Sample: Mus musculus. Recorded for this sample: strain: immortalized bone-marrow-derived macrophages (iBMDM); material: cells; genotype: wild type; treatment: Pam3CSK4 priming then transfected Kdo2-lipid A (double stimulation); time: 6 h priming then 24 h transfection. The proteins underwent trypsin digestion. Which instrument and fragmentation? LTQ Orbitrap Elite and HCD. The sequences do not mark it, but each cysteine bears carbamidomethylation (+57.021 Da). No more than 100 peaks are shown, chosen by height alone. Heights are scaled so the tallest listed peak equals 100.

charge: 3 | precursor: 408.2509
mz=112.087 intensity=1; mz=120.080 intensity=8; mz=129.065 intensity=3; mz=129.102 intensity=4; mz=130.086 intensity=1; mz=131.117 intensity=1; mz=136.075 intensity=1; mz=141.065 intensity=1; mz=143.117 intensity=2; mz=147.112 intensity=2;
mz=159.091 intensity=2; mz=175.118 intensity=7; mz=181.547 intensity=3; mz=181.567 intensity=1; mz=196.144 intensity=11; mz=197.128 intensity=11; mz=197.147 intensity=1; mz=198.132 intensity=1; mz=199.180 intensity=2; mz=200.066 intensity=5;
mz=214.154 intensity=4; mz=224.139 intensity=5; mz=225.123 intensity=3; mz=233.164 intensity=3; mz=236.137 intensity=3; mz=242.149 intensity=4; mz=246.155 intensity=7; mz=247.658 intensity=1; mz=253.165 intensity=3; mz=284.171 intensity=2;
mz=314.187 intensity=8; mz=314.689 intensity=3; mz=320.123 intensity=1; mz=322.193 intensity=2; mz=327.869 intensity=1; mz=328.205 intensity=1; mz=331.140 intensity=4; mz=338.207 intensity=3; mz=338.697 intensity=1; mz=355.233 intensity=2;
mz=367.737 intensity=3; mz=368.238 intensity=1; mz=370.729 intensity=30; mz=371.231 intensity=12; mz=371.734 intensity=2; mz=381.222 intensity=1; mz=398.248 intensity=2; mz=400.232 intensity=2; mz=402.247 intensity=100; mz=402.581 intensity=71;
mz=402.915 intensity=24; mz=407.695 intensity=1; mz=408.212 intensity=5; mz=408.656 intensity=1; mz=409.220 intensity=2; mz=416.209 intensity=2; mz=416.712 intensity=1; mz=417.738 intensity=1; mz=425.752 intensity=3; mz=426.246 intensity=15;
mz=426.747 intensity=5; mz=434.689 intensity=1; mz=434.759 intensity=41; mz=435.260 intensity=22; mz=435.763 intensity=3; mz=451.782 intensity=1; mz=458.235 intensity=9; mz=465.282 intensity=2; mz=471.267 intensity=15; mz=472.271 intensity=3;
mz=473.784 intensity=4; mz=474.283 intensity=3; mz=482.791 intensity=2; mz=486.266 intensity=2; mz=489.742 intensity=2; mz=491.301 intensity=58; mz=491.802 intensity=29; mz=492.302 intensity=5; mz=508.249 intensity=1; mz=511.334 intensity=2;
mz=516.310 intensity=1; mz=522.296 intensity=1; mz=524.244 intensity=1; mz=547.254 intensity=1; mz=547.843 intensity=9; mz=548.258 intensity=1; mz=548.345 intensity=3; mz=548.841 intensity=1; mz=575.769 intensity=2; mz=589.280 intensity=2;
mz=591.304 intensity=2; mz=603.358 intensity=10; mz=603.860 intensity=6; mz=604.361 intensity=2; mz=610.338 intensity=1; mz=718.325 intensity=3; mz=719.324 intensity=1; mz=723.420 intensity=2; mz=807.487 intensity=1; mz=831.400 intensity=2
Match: QLLQLRPAQR
Chance of being right: 98%
Other possibilities: n/a
Mods: none
Elemental formula: C53H95N19O14
Monoisotopic mass: 1221.7306 Da
Precursor error: +0.2 ppm
Intensity explained: 76%
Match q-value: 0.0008
From protein: N-alpha-acetyltransferase 15, NatA auxiliary subunit (Naa15, Q80UM3)
Position in protein: 139-148
Protein's organism: Mus musculus
Peptide ends: one end was not made by the enzyme
Identified fragments: 175.118 is y1, 471.267 is y4, 236.137 is y4(2+), 314.187 is y5(2+), 370.729 is y6(2+), 434.759 is y7(2+), 491.301 is y8(2+), 327.869 is y8(3+), 547.843 is y9(2+), 242.149 is b2, 355.233 is b3, 610.338 is y5-NH3, 723.420 is y6-NH3, 426.246 is y7-NH3(2+), 482.791 is y8-NH3(2+), 224.139 is b2-H2O, 225.123 is b2-NH3, 338.207 is b3-NH3, 465.282 is b4-H2O, 367.737 is b6-H2O(2+), 451.782 is b8-H2O(2+), 214.154 is a2, 402.247 is precursor-H2O(3+), 398.248 is internal QLR, 511.334 is internal LQLR, 112.087 is imm(R-NH3), 314.689 is y5(2+) M+1, 328.205 is y8(3+) M+1, 368.238 is b6-H2O(2+) M+1, 371.231 is y6(2+) M+1, 371.734 is y6(2+) M+2, 402.581 is precursor-H2O(3+) M+1, 402.915 is precursor-H2O(3+) M+2, 426.747 is y7-NH3(2+) M+1, 435.260 is y7(2+) M+1, 435.763 is y7(2+) M+2, 472.271 is y4 M+1, 491.802 is y8(2+) M+1, 492.302 is y8(2+) M+2, 548.345 is y9(2+) M+1